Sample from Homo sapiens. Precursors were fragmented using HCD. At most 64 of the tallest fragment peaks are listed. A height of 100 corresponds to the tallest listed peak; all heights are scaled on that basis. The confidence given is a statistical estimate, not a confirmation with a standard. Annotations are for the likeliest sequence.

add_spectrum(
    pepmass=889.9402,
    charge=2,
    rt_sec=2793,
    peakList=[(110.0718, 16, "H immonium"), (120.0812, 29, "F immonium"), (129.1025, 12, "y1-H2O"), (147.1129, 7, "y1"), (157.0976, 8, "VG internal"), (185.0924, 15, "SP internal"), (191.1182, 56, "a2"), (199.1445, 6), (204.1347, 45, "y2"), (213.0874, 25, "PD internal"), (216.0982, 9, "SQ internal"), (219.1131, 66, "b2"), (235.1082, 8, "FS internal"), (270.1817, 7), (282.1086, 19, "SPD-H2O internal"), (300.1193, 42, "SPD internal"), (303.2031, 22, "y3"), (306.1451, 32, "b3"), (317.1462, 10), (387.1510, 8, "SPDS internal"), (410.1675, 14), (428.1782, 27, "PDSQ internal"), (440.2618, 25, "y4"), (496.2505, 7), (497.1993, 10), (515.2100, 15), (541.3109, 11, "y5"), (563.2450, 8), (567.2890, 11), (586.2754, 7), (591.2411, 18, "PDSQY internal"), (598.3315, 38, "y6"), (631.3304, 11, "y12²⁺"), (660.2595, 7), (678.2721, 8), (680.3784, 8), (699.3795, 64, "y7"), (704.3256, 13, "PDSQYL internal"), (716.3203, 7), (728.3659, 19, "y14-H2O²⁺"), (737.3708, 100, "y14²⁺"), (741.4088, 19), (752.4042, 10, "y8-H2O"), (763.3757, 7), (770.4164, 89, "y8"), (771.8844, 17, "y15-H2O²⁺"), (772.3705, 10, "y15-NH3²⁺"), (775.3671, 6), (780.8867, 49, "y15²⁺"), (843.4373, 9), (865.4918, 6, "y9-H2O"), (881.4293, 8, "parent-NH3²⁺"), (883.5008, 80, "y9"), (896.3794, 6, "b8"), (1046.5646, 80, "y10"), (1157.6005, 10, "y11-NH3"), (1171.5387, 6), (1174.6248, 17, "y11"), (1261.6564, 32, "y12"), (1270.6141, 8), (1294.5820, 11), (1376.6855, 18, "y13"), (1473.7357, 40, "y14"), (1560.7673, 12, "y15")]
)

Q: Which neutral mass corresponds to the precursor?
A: The calculation (m/z − 1.00728) × 2 returns 1777.866 Da.

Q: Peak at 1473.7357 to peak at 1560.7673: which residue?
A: Gap of 87.0316 observed, consistent with residue mass 87.0320 for serine (S).

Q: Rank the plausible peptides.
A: AFSPDSQYLATGTHVGK 0.99

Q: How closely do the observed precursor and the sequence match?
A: Compared with the calculated m/z (889.9390), the error amounts to +1.3 ppm.

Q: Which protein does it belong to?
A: Superkiller complex protein 8 (SKIC8, Q9GZS3), residues 113 to 129.